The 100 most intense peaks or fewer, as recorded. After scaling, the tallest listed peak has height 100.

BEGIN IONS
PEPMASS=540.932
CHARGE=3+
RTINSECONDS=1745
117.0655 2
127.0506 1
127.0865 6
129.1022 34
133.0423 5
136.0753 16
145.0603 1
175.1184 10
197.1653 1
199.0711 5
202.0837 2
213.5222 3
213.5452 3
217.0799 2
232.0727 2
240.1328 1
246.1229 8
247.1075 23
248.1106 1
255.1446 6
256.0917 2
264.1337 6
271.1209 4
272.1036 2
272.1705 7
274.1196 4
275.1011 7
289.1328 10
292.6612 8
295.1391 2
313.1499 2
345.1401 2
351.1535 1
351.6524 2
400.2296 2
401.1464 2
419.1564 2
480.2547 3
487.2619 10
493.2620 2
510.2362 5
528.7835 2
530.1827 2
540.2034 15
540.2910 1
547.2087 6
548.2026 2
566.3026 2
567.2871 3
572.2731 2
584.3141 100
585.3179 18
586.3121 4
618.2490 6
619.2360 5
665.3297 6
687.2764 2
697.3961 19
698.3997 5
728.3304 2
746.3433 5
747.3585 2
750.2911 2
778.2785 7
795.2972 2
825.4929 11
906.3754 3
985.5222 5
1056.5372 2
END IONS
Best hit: QYGSEAC(cam)KLPSQPR, 0.99
Mods: carbamidomethylation on C7 | Bonds covered: 10 of 13 | From protein: Actin-interacting protein 1 (DPMN_067176, A0A9D4BL51) | Residues: 398-411 | Species: Dreissena polymorpha | Neutral mass: 1619.774 Da | Residues whose order the peaks leave open: Q1-Y2, G3-E5
Ion assignments: 117.0655 (internal-GS-CO) | 127.0506 (internal-GS-H2O) | 133.0423 (immonium C(cam)) | 136.0753 (immonium Y) | 145.0603 (internal-GS) | 175.1184 (y1) | 199.0711 (internal-SE-H2O) | 217.0799 (internal-SE) | 232.0727 (internal-AC(cam)) | 255.1446 (y2-NH3) | 264.1337 (a2) | 272.1705 (y2) | 274.1196 (b2-H2O) | 275.1011 (b2-NH3) | 289.1328 (internal-C(cam)K) | 292.6612 (y5²⁺) | 295.1391 (internal-PSQ-H2O) | 313.1499 (internal-PSQ) | 345.1401 (internal-GSEA) | 400.2296 (y3) | 419.1564 (b4-NH3) | 487.2619 (y4) | 493.2620 (y8²⁺) | 510.2362 (b9-H2O²⁺) | 528.7835 (y9²⁺) | 547.2087 (b5-H2O) | 548.2026 (b5-NH3) | 566.3026 (y5-H2O) | 567.2871 (y5-NH3) | 584.3141 (y5) | 585.3179 (y5+i) | 618.2490 (b6-H2O) | 619.2360 (b6-NH3) | 665.3297 (y12²⁺) | 697.3961 (y6) | 698.3997 (y6+i) | 778.2785 (b7-H2O) | 825.4929 (y7) | 906.3754 (b8-H2O) | 985.5222 (y8)

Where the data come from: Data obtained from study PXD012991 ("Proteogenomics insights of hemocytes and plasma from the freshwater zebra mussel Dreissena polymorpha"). Sample source (organism): Dreissena polymorpha. Proteolytic enzyme: trypsin. The measurements were made on Q Exactive.